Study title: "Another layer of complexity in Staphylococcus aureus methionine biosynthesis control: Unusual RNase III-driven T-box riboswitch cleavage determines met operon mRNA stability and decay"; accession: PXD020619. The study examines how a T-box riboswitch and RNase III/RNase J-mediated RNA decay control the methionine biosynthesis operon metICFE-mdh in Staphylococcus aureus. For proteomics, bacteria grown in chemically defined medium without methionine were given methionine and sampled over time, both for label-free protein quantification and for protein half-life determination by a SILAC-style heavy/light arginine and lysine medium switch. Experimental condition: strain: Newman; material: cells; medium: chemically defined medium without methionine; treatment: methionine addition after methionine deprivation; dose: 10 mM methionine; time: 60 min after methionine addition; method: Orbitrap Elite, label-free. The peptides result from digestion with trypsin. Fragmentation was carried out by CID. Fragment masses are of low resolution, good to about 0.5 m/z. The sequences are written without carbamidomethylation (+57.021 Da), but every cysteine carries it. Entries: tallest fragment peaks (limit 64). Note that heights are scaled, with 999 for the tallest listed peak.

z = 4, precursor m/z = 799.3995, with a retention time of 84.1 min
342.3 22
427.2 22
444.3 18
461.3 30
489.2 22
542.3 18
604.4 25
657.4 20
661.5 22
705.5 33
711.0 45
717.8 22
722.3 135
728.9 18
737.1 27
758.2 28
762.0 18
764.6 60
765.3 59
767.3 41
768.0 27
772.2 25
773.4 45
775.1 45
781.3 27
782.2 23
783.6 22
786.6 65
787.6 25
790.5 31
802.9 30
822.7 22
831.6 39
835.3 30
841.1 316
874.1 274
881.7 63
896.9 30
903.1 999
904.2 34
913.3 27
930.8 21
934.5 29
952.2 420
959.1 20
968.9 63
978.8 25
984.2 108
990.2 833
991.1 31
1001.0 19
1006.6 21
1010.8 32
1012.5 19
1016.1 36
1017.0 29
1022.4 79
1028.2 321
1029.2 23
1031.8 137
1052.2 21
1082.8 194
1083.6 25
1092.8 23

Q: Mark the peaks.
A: 604.4 -> y6, 705.5 -> y7, 934.5 -> y9, 1082.8 -> y19²⁺, 722.3 -> y19³⁺, 841.1 -> y22³⁺, 874.1 -> y23³⁺, 903.1 -> y24³⁺, 952.2 -> y25³⁺, 990.2 -> y26³⁺, 1028.2 -> y27³⁺, 342.3 -> b3, 790.5 -> b7, 1031.8 -> b9, 984.2 -> y26-H2O³⁺

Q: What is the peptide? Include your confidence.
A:
1. INNFSVDLKPNQYQIVSYHNDTPGM(+15.99)VGK | 90%

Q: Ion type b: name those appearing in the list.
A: b3, b7 and b9.

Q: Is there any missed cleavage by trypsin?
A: Zero missed sites.

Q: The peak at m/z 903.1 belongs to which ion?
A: The ion y24³⁺ gives the peak at m/z 903.1; it corresponds to the last 24 residues (SVDLKPNQYQIVSYHNDTPGMVGK), charge 3+.

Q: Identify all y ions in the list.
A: y6, y7, y9, y19, y22, y23, y24, y25, y26 and y27.